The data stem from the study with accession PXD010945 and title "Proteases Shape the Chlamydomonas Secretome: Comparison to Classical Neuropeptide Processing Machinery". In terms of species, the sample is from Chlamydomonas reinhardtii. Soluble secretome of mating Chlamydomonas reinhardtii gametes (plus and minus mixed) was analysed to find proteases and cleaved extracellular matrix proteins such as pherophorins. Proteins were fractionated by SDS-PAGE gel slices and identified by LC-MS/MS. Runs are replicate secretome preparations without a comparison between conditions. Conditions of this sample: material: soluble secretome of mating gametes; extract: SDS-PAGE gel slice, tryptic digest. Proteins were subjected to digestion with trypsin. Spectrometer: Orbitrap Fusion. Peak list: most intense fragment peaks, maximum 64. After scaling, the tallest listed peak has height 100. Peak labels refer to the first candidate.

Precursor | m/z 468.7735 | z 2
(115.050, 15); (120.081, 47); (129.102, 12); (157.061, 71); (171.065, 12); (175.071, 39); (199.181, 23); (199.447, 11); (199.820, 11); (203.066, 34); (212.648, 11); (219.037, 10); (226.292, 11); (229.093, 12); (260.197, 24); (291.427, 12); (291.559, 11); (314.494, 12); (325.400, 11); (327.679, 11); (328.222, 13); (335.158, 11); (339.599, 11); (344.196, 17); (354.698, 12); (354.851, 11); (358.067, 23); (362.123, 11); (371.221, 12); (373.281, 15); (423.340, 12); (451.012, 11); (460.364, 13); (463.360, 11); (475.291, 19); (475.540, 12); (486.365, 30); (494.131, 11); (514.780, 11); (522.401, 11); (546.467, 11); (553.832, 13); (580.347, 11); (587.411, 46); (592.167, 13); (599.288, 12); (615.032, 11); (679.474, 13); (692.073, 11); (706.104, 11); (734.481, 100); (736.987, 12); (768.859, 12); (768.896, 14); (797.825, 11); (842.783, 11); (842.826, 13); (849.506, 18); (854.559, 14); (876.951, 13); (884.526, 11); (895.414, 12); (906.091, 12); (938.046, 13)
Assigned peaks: 260.197 y(2) +LK, 373.281 y(3) +L, 486.365 y(4) +L, 587.411 y(5) +T, 734.481 y(6) +F, 849.506 y(7) +D, 203.066 b(2) +SD, 129.102 y(1)-H2O, 175.071 a(2), 328.222 internal-TLL, 475.291 internal-FTLL, 120.081 imm. F
Peptide: SDFTLLLK
Conf.: 99%
Modifications: none; Formula: C44H73N9O13; Mass error: -0.4 ppm; Intensity explained: 36%